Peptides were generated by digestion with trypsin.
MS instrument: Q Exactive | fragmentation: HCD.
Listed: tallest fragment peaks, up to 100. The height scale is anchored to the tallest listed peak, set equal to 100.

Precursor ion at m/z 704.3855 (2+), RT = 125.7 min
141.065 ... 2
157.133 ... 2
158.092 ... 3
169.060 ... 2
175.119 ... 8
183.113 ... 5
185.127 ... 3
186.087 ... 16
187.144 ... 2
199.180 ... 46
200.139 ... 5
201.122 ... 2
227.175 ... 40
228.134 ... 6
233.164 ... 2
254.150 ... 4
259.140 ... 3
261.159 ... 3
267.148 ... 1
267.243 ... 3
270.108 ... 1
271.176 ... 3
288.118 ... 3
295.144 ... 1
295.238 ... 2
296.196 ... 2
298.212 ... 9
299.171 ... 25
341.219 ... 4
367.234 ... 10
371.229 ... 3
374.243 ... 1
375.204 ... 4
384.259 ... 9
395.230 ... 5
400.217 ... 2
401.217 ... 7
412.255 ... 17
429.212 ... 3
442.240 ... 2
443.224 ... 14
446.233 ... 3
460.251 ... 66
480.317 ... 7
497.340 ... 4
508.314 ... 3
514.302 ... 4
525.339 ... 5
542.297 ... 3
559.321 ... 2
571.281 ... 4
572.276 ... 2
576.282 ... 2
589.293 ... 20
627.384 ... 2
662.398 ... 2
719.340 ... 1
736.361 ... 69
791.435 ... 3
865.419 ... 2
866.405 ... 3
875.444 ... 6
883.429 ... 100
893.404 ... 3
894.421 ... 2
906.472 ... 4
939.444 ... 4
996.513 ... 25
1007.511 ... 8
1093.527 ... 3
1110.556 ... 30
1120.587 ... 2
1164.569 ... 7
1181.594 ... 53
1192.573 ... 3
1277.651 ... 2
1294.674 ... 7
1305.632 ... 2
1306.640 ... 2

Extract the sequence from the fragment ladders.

The precursor's neutral mass is 1406.756 Da, given m/z 704.3855 and charge 2+.

Starting from water plus a proton (19.018), the y series reads from the C-terminus:
y1 175.119: +156.101 = R
y ion 460.251: +285.132 = a gap (could be E + R, or V + W, in either order)
y ion 589.293: +129.042 = E
y ion 736.361: +147.068 = F
y ion 883.429: +147.068 = F
y ion 996.513: +113.084 = L/I
y ion 1110.556: +114.043 = N
y ion 1181.594: +71.038 = A
y ion 1294.674: +113.080 = L/I
MH+ minus the last y ion: 113.09 = L/I

b series, read from the N-terminus, beginning at a proton (1.007):
b2 227.175: +226.168 = perhaps L/I + L/I
b3 298.212: +71.037 = A
b4 412.255: +114.043 = N
b5 525.339: +113.084 = L/I

That gives LLANLFFE{285.132}R; these steps do not settle the rest. Read L as L or I.

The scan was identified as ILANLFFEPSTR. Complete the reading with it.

The gap of 285.132 is PST, calculated 285.132.
The peptide's calculated mass is 1406.756 Da.

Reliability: 99%
What each peak is: 883.429: y_7, 736.361: y_6, 460.251: y_4, 1181.594: y_10, 199.180: a_2, 227.175: b_2, 1110.556: y_9, 299.171: internal LAN, 996.513: y_8, 589.293: y_5, 412.255: b_4, 186.087: internal AN, 443.224: y_4-NH3, 384.259: a_4, 298.212: b_3, 175.119: y_1, 1164.569: y_10-NH3, 1294.674: y_11, 228.134: internal NL, 525.339: b_5, 200.139: internal NL-CO, 395.230: b_4-NH3, 571.281: y_5-H2O, 375.204: internal NLF, 508.314: b_5-NH3, 185.127: internal LA, 158.092: y_1-NH3, 1093.527: y_9-NH3, 261.159: internal LF, 866.405: y_7-NH3, 259.140: y_2-NH3, 233.164: internal LF-CO, 1277.651: y_11-NH3, 442.240: y_4-H2O, 157.133: internal LA-CO, 865.419: y_7-H2O, 295.144: internal FF, 267.148: internal FF-CO, 719.340: y_6-NH3